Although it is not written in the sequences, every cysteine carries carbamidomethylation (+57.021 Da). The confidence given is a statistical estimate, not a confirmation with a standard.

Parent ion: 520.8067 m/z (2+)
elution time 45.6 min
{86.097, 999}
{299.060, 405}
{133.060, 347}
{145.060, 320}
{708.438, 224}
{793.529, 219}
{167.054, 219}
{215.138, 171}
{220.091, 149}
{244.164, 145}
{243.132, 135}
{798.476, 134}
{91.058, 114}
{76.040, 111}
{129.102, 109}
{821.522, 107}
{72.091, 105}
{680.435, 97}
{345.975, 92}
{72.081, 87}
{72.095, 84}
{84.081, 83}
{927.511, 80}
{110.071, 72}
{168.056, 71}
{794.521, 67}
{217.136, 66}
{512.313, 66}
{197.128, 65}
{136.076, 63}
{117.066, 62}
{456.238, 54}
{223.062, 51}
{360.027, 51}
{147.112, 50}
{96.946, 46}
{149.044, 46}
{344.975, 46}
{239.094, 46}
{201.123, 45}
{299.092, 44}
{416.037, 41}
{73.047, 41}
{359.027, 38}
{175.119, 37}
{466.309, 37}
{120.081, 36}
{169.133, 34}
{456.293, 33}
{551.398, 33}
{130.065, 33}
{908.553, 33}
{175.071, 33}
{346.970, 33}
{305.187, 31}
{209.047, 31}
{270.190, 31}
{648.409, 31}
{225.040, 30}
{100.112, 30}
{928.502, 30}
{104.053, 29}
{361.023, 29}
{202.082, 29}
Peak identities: 76.040 y1 | 133.060 y2 | 220.091 y3 | 798.476 y8 | 927.511 y9 | 243.132 b2 | 512.313 b4 | 305.187 b5++ | 708.438 b6 | 821.522 b7 | 908.553 b8 | 202.082 y3-H2O | 215.138 a2 | 793.529 a7 | 117.066 internal SG-CO | 145.060 internal SG | 169.133 internal PV-CO | 197.128 internal PV | 201.123 internal IS | 270.190 internal IR | 466.309 internal IRPV | 72.081 imm. V | 86.097 imm. L/I
Interpretation: IEIRPVISGG (near certain)
Chemical formula: C46H81N13O14
Calculated mass: 1039.6026 Da
Mass error: -3.6 ppm
Matched intensity: 56%
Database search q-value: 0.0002
Protein match: Putative Thiamine biosynthesis protein ThiS (NITMOv2_3748, A0A0K2GH15)
Position in protein: 55-64
Species: Nitrospira moscoviensis
Residues whose order the peaks leave open: I3-R4

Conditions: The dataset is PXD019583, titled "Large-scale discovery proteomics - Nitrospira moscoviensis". organism=Nitrospira moscoviensis. Conditions of this sample: run type: fraction series; strain: M-1; genome: NZ_CP011801.1; material: cells; medium: NOB mineral salts medium with nitrite; setting: membrane bioreactor, steady state; extract: soluble protein fraction, high pH reversed-phase fractionated; fraction: high pH fraction 5. Cleaved with trypsin. The instrument in this experiment was Q Exactive.